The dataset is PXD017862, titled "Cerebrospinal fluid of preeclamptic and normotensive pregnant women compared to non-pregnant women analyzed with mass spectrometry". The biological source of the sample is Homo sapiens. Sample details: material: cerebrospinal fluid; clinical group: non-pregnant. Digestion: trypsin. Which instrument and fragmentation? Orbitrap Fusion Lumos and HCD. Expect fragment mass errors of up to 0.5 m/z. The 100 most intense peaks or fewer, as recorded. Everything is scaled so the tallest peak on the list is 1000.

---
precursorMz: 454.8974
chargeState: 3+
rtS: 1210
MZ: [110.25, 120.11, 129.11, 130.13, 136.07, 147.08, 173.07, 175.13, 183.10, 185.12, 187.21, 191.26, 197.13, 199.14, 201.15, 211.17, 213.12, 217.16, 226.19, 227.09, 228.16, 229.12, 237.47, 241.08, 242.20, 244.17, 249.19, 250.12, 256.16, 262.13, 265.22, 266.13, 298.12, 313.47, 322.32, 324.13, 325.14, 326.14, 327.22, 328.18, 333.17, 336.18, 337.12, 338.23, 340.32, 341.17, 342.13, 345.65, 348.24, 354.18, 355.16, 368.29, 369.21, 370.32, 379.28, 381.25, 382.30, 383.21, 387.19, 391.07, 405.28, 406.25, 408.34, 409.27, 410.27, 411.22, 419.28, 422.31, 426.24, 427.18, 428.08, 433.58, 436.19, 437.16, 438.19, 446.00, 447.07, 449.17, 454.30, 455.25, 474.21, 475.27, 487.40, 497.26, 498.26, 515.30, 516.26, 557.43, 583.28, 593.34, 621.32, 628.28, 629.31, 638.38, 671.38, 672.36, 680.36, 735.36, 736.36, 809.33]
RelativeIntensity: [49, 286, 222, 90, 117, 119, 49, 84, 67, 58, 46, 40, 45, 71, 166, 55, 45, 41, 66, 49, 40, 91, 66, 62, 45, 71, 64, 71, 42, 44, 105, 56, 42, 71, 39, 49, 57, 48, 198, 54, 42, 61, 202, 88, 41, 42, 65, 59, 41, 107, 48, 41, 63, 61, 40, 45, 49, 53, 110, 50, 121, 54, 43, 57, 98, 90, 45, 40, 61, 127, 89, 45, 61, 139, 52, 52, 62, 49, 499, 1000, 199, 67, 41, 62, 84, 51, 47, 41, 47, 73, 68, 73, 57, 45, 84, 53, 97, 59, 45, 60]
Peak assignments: immonium F (120.11), a1 or y1-H2O (129.11), b4 (474.21), b3 (327.22), y1 (147.08), y3 (387.19), y5 (628.28), y2 (250.12), b5 (621.32), b4 iso1 (475.27), b6 (735.36), y4 (515.30), immonium H (110.25), b9++ (557.43), b6++ (368.29)
Candidate sequences:
#1 RLGM[Oxidation]FNIQHCK (prob. 0.99)
Modified residues: oxidation on M4 | Molecular formula: C58H95N19O15S2 | Precursor mass error: +0.5 ppm | Explained intensity: 19% | Bonds covered: 8 of 10 | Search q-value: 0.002 | Source protein: Alpha-1-antitrypsin (SERPINA1, P01009) | Position in protein: 247-257 | Taxon: Homo sapiens | Order not shown by the fragments: R1-G3